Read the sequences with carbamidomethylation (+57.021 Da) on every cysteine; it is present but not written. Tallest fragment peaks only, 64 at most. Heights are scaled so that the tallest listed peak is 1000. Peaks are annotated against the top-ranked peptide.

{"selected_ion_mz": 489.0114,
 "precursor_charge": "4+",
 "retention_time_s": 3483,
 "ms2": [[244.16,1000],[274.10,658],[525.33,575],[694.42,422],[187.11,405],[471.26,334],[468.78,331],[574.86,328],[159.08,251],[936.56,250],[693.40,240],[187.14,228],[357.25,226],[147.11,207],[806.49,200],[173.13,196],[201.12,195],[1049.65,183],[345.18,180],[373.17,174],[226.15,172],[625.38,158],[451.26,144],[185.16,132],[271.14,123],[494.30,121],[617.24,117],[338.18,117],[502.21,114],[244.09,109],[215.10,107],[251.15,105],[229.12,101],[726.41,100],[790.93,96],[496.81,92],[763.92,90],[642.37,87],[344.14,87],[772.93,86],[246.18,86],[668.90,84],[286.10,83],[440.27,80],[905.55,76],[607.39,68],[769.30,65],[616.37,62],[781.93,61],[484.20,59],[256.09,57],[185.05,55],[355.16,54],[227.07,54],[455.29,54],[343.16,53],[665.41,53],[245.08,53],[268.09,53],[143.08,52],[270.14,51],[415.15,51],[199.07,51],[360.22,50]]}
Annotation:
mz,ion
147.11,y1
244.16,y2
357.25,y3
494.30,y4
607.39,y5
694.42,y6
936.56,y7
468.78,y7^2
1049.65,y8
525.33,y8^2
574.86,y9^2
625.38,y10^2
668.90,y11^2
726.41,y12^2
790.93,y13^2
159.08,b2
274.10,b3
373.17,b4
502.21,b5
617.24,b6
226.15,y2-18
616.37,y10-18^2
781.93,y13-18^2
256.09,b3-18
355.16,b4-18
484.20,b5-18
345.18,a4
173.13,int. TV-28
187.11,int. DV-28
201.12,int. TV
215.10,int. DV
227.07,int. ED-18
229.12,int. VE
245.08,int. ED
251.15,int. LH
338.18,int. SLH
344.14,int. DVE
451.26,int. SLHL
455.29,int. VLK(+114.04)
Peptide call: TGDVEDSTVLK(+114.04)SLHLPK
ID confidence: high
PTMs: a diglycine remnant of ubiquitin on K11; Mass error: -2.5 ppm; Explained intensity: 75%; Bonds covered: 15 of 16; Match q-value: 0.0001; Protein's organism: Mus musculus; Neutral mass: 1952.016 Da

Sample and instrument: The biological material was derived from Mus musculus. Sample conditions: material: macrophages; treatment: interleukin-4; extract: K-ε-GG ubiquitin remnant peptide enrichment. Digested with trypsin. For these measurements the instrument was Q Exactive and fragmentation was done by HCD.